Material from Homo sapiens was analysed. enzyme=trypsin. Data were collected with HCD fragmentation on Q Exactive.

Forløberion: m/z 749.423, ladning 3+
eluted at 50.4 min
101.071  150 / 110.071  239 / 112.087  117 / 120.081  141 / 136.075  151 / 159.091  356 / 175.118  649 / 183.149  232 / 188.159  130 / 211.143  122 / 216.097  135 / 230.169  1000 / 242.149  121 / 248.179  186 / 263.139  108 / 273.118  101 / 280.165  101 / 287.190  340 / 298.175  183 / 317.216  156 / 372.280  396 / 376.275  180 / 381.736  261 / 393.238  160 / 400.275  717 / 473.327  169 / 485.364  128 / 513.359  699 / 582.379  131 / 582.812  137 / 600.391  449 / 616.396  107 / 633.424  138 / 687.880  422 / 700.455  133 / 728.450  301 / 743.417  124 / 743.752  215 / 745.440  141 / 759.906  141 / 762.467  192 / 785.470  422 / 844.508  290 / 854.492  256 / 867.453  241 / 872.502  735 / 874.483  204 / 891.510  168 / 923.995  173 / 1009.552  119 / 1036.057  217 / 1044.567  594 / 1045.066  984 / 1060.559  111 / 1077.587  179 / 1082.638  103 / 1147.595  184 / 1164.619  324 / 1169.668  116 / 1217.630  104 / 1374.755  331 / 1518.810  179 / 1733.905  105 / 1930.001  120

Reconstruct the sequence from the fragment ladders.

The neutral mass is 2245.247 Da for the 3+ precursor at m/z 749.423.

The y-ion series, read from the C-terminus, with a start of 19.018 (water plus a proton):
y1 175.118: +156.100 = R
y3 633.424: +458.306 = a gap, perhaps K(+229.16) + T
y4 762.467: +129.043 = E
y5 891.510: +129.043 = E
y6 1077.587: +186.077 = W
y7 1164.619: +87.032 = S
y9 1374.755: +210.136 = a gap, perhaps L/I + P
y11 1518.810: +144.055 = a gap, perhaps G + S
y13 1733.905: +215.095 = a gap, perhaps N + T, or Q + S
Subtract the last y ion from the whole peptide (MH+): 512.35 = a gap, left open

Stepping through the b ions from the N-terminus, beginning from a proton (1.007):
b1 287.190: +286.183 = G with the terminal +229.16
b2 400.275: +113.085 = L/I
b3 513.359: +113.084 = L/I
b4 600.391: +87.032 = S
b5 728.450: +128.059 = Q
b6 785.470: +57.020 = G
b7 872.502: +87.032 = S
b9 1082.638: +210.136 = a gap, perhaps L/I + P
b10 1169.668: +87.030 = S

What the steps support is [+229.1629]-GLLSQGS(210.136 Da)SWEE(458.306 Da)R; they leave the rest open. Each L may be isoleucine.

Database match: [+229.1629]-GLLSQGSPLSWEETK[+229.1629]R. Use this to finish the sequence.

210.136: PL, 210.137 by calculation
458.306: TK[+229.1629], 458.306 by calculation
Calculated mass 2245.247 Da; observed 2245.247 Da.

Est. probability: 0.99
What each peak is: 230.169: whole tag | 872.502: b7 | 400.275: b2 | 513.359: b3 | 175.118: y1 | 600.391: b4 | 785.470: b6 | 687.880: y9++ | 372.280: a2 | 159.091: imm. W | 287.190: b1 | 1374.755: y9 | 1164.619: y7 | 728.450: b5 | 844.508: a7 | 381.736: y4++ | 854.492: b7-H2O | 867.453: y13++ | 183.149: int. PL-CO | 743.752: prec-NH3+++ | 874.483: y5-NH3 | 762.467: y4 | 1147.595: y7-NH3 | 298.175: int. SPL | 1077.587: y6 | 1518.810: y11 | 923.995: y14++ | 891.510: y5 | 317.216: y3++ | 101.071: imm. Q | 759.906: y11++ | 745.440: y4-NH3 | 633.424: y3 | 582.812: y7++ | 216.097: int. SQ | 700.455: a5 | 582.379: b4-H2O | 485.364: a3 | 743.417: prec-H2O+++ | 211.143: int. PL | 112.087: imm. R-NH3 | 1169.668: b10 | 1060.559: y6-NH3 | 616.396: y3-NH3 | 1733.905: y13 | 1082.638: b9 | 273.118: int. SQG | 280.165: int. SPL-H2O